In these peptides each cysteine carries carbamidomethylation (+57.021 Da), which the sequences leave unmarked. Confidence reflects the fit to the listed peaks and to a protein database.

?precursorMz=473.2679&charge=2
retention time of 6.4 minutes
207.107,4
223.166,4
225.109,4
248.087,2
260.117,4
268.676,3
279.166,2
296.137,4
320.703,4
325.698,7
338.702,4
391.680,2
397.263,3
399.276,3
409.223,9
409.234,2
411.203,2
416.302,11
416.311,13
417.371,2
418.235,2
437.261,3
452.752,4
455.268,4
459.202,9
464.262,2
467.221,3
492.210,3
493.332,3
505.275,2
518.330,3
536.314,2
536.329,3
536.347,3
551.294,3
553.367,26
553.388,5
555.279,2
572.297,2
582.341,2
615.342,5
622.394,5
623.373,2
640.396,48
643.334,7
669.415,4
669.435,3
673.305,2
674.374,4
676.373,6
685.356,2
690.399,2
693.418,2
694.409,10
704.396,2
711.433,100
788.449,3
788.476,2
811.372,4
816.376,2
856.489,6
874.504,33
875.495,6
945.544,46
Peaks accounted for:
y4-NH3++: 268.676
internal ASH: 296.137
y5++: 320.703
y3-NH3: 399.276
internal ASHL: 409.223
y3: 416.302
internal YASH: 459.202
prec-H2O++: 464.262
y4-NH3: 536.329
y4: 553.367
y5-H2O: 622.394
y5-NH3: 623.373
y5: 640.396
b6: 643.334
y6-H2O: 693.418
y6-NH3: 694.409
y6: 711.433
y7-H2O: 856.489
y7: 874.504
prec: 945.544
Peptide matches: {"AYASHLKR": "confident"}
Modified residues: none; Formula: C42H68N14O11; Theoretical neutral mass: 944.5192 Da; Precursor error: +2.2 ppm; Cleavages seen: 6 of 7; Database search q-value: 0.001; Order taken from the database: K7-R8

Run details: The sample originates from Arabidopsis thaliana. Sample details: material: seedlings; time: 10 days; extract: anti-GFP immunoprecipitation. The proteins underwent trypsin digestion. The mass spectrometer used was timsTOF Pro, with CID as the fragmentation method.